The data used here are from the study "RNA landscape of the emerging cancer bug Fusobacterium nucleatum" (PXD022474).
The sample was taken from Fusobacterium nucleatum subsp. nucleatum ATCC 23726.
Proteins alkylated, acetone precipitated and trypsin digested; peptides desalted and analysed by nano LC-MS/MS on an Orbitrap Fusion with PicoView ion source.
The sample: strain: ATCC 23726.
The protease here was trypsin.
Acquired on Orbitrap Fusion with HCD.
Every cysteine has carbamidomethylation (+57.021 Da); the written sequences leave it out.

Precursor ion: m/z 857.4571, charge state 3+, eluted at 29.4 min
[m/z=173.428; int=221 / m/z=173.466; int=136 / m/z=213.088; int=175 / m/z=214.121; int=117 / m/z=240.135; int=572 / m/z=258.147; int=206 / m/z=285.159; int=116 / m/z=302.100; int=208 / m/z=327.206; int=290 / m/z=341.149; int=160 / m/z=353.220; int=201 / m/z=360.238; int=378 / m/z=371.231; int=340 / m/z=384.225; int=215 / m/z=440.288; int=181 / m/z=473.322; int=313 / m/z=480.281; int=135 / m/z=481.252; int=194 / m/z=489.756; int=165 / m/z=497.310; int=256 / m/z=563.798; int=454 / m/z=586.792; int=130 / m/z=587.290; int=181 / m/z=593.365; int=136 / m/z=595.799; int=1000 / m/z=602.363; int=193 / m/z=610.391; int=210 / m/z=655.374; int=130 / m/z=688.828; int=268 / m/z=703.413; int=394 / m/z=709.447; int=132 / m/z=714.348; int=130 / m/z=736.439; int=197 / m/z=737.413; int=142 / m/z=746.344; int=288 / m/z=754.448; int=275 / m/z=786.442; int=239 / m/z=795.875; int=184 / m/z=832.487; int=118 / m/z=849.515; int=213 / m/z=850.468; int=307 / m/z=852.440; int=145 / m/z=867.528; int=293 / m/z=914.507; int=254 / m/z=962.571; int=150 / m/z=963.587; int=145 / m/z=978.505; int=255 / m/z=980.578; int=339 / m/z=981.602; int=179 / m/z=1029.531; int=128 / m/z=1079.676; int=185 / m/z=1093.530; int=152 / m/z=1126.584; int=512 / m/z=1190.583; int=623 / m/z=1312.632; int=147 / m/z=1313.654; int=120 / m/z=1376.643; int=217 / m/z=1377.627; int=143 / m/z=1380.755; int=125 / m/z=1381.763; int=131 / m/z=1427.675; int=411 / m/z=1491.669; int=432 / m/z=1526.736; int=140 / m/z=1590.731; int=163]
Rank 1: EKLGLNVLLVN[+0.9840]GEPDQM[+15.9949]TEIGRK - high, 99%
Molecular formula: C110H188N30O38S | Precursor error: +2.8 ppm | Intensity explained: 79% | Backbone bonds with an ion: 15 of 22 | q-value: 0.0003 | Residues the ladder does not order: E1-K2, G4-N6, G12-E13, Q16-M17, G21-K23
Identified fragments:
m/z 213.088: int(PD)
m/z 214.121: int(NV)
m/z 240.135: b(2)-H2O
m/z 258.147: b(2)
m/z 285.159: int(GLN)
m/z 302.100: int(N[+0.9840]GE)
m/z 327.206: int(LNV)
m/z 353.220: b(3)-H2O
m/z 360.238: y(3)
m/z 371.231: b(3)
m/z 384.225: int(GLNV)
m/z 440.288: int(LNVL)
m/z 473.322: y(4)
m/z 489.756: y(8)^2+
m/z 563.798: y(10)-CH4SO^2+
m/z 586.792: y(10)-H2O^2+
m/z 587.290: y(10)-NH3^2+
m/z 595.799: y(10)^2+
m/z 602.363: y(5)
m/z 655.374: b(6)
m/z 688.828: y(12)^2+
m/z 703.413: y(6)
m/z 736.439: b(7)-H2O
m/z 737.413: b(7)-NH3
m/z 746.344: y(13)^2+
m/z 754.448: b(7)
m/z 786.442: y(7)-CH4SO
m/z 795.875: y(14)^2+
m/z 849.515: b(8)-H2O
m/z 852.440: b(16)-NH3^2+
m/z 867.528: b(8)
m/z 914.507: y(8)-CH4SO
m/z 963.587: b(9)-NH3
m/z 978.505: y(8)
m/z 1029.531: y(9)-CH4SO
m/z 1079.676: b(10)
m/z 1093.530: y(9)
m/z 1126.584: y(10)-CH4SO
m/z 1190.583: y(10)
m/z 1376.643: y(12)
m/z 1380.755: b(13)
m/z 1381.763: b(13) isotope
m/z 1427.675: y(13)-CH4SO
m/z 1491.669: y(13)
m/z 1526.736: y(14)-CH4SO
m/z 1590.731: y(14)